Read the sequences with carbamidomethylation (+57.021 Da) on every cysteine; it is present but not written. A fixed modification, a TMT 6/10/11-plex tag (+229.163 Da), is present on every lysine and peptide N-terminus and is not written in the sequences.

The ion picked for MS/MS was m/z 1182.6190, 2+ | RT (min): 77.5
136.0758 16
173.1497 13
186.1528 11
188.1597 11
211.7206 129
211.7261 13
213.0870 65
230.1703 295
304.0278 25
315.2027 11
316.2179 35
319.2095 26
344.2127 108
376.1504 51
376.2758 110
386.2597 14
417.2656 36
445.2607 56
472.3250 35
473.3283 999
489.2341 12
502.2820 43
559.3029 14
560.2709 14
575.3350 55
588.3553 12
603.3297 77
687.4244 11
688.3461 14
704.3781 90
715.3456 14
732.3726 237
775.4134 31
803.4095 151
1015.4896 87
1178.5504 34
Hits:
* NTGTEAPDYLATVDVDPK: secure
Mods: only the fixed ones; Chemical formula: C98[13C]8H168N22[15N]2O36; Intensity explained: 89%; Backbone bonds with an ion: 12 of 17; Measured neutral mass: 2363.223 Da
Fragment ions: 376.28: y1 +K; 473.33: y2 +P; 588.36: y3 +D; 687.42: y4 +V; 344.21: b1 +N; 445.26: b2 +T; 502.28: b3 +G; 603.33: b4 +T; 732.37: b5 +E; 803.41: b6 +A; 1015.49: b8 +PD; 1178.55: b9 +Y; 715.35: b5-NH3; 316.22: a1; 417.27: a2; 575.34: a4; 704.38: a5; 775.41: a6; 213.09: int. PD; 376.15: int. PDY; 489.23: int. PDYL; 560.27: int. PDYLA; 136.08: Imm-Y; 230.17: cleaved tag

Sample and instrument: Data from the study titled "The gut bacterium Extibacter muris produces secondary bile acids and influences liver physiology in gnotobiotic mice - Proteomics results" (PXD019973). This sample is of Mus musculus origin. The sample: material: liver. Cleavage enzyme: trypsin. The instrument in this experiment was Q Exactive HF.